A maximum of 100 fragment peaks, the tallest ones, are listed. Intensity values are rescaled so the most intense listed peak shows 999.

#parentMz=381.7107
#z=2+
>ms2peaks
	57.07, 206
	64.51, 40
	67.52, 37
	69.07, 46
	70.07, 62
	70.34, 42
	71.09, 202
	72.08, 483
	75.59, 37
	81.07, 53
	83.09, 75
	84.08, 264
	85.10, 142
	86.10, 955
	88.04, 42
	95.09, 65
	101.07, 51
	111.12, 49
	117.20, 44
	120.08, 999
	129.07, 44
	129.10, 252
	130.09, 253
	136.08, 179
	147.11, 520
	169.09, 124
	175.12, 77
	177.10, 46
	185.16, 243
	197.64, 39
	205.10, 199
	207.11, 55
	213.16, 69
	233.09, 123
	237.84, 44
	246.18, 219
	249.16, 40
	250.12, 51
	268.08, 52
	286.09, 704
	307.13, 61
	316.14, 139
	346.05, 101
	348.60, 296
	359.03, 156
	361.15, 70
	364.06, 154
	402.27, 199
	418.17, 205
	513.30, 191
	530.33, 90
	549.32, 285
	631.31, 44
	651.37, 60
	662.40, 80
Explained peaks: y1 = 147.11, y2 = 246.18, y4 = 402.27, y5 = 530.33, b2 = 233.09, b3 = 361.15, b4 = 418.17, y1-H2O = 129.10, y1-NH3 = 130.09, y5-NH3 = 513.30, a2 = 205.10, immonium V = 72.08, immonium K-NH3 = 84.08, immonium Q = 101.07, immonium F = 120.08
Sequence: (+27.99)-GFQGVVK (0.90)
Modified residues: formylation on the N-terminus
Formula: C35H55N9O10
Monoisotopic mass: 761.4072 Da
Precursor mass error: -0.4 ppm
Share of listed intensity explained: 44%
Backbone bonds with an ion: 5 of 6
Species: Flavobacterium johnsoniae

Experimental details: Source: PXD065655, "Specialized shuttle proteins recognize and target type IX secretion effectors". The sample analysed here came from Flavobacterium johnsoniae. Conditions of this sample: strain: CJ1827 (streptomycin-resistant derivative of ATCC 17061); material: cell lysate; medium: Casitone Yeast Extract (CYE); extract: anti-GFP co-immunoprecipitation after DSSO cross-linking. The digesting enzyme was trypsin. Instrument: Q Exactive Plus. Processing: isotope clusters collapsed and converted to charge 1; other peaks left as measured.